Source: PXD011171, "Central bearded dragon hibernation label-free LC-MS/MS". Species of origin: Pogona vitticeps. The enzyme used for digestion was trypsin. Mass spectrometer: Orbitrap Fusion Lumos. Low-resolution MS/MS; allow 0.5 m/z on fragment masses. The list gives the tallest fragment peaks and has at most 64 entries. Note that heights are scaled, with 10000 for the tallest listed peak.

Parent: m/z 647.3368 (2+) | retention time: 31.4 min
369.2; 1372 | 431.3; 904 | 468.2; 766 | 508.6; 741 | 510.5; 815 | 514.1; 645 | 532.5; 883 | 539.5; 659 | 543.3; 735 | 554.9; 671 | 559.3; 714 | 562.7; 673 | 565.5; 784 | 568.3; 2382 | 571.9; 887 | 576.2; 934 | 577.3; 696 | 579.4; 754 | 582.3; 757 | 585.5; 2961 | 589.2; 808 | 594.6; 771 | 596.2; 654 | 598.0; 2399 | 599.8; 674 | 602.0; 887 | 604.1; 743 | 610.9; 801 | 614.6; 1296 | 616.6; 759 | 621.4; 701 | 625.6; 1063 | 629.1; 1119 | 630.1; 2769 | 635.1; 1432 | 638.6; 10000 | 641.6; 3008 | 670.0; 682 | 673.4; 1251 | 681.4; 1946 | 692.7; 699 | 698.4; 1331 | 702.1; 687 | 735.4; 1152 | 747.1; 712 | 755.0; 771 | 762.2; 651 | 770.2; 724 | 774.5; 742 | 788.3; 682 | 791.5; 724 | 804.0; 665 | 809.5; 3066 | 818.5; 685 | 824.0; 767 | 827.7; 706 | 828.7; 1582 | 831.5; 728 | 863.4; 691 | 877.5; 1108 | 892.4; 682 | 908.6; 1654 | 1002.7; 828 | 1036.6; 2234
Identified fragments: 369.2 is b3-NH3, 431.3 is y3, 468.2 is b4-NH3, 568.3 is y4, 596.2 is b5-NH3, 638.6 is prec-H2O^2, 681.4 is y5, 698.4 is a6, 791.5 is y6-H2O, 809.5 is y6, 863.4 is b7, 908.6 is y7, 1036.6 is y8
Sequence: QEQVQLHQQR [0.99]
Molecular formula: C53H88N20O18
Calculated mass: 1292.6585 Da
Precursor error: +0.4 ppm
Bonds covered: 6 of 9
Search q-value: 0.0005
Protein: Dystrophin (DMD, A0A6J0TE40)
Position in protein: 285-294
Observed mass: 1292.659 Da
Residues whose order the peaks leave open: Q1-E2, Q8-R10